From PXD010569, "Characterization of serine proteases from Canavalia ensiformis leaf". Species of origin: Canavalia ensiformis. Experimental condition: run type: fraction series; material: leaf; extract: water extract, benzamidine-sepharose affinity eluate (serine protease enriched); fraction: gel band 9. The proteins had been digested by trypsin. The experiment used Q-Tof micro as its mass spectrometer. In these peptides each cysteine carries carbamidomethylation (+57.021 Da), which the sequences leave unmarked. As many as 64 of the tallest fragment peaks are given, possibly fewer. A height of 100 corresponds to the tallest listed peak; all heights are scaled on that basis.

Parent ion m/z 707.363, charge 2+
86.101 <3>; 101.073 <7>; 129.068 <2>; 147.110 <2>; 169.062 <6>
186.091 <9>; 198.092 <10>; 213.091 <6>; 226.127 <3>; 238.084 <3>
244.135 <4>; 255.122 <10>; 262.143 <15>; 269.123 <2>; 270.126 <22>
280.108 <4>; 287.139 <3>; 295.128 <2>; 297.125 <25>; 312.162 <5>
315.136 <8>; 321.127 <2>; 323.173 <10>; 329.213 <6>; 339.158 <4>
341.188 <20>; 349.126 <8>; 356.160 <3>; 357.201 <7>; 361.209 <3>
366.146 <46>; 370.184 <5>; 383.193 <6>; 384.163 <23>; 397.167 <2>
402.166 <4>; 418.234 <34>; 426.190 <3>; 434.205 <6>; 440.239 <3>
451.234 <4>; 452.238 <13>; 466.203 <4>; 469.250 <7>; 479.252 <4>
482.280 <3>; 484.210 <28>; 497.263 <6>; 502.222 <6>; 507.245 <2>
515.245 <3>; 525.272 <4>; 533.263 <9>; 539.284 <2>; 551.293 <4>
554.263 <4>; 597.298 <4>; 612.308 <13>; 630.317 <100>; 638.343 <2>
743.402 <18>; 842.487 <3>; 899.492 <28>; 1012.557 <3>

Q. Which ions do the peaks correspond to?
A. y2 262.14, y3 361.21, y4 418.23, y5 533.26, y6 630.32, y7 743.40, y9 899.49, b3 315.14, b4 402.17, b5 515.25, y2-H2O 244.14, y6-H2O 612.31, b2-H2O 169.06, b3-H2O 297.13, b6-H2O 554.26, a3 287.14, int(GQ) 186.09, int(PD) 213.09, int(IPDG) 383.19, int(PDGVD) 484.21, imm. Q 101.07

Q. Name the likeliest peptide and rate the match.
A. {"EGQSIGVIPDGVDK": 0.99}